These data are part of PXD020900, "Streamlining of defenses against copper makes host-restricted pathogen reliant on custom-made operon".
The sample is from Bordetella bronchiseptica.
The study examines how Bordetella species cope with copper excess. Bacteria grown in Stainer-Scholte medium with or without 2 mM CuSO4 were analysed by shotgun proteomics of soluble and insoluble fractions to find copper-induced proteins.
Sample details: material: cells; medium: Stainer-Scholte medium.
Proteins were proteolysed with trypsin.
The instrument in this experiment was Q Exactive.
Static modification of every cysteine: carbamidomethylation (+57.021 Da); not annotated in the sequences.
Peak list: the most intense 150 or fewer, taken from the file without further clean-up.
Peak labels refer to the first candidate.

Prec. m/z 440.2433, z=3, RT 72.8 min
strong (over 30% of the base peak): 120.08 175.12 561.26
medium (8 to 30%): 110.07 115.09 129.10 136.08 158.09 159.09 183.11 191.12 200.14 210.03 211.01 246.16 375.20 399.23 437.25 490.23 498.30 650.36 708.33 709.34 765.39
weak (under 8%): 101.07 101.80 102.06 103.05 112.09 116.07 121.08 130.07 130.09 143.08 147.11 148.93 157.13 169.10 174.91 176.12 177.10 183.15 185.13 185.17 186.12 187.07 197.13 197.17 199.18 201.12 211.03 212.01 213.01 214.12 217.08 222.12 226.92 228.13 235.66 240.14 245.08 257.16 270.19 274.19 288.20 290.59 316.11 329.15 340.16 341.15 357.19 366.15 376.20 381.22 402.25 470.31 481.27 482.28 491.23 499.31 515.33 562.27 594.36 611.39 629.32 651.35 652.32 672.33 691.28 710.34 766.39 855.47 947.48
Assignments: y1 (175.12), y2 (246.16), y3 (375.20), y4 (490.23), y5 (561.26), y6 (708.33), b2 (143.08), b4 (399.23), b5 (498.30), b6 (611.39), y1-NH3 (158.09), y3-H2O (357.19), b4-H2O (381.22), b4-H2O^2+ (191.12), b5-NH3 (481.27), b6-NH3 (594.36), a2 (115.09), a5 (470.31), internal AD (187.07), internal AK (200.14), internal DE-CO (217.08), internal QV (228.13), internal DE (245.08), internal KQ (257.16), internal ADE (316.11), imm. Q (101.07), imm. E (102.06), imm. R-NH3 (112.09), imm. F (120.08), imm. F iso1 (121.08), y1 iso1 (176.12), y3 iso1 (376.20), y4 iso1 (491.23), b5 iso1 (499.31), y5 iso1 (562.27), y6 iso1 (709.34), y6 iso2 (710.34)
Top hit: AAKQVLFADEAR
Conf.: 99%
Runners-up: none found
Modifications: none
Chemical formula: C58H95N17O18
Theoretical neutral mass: 1317.7041 Da
Share of listed intensity explained: 59%
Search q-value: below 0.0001
Residues whose order the peaks leave open: K3-Q4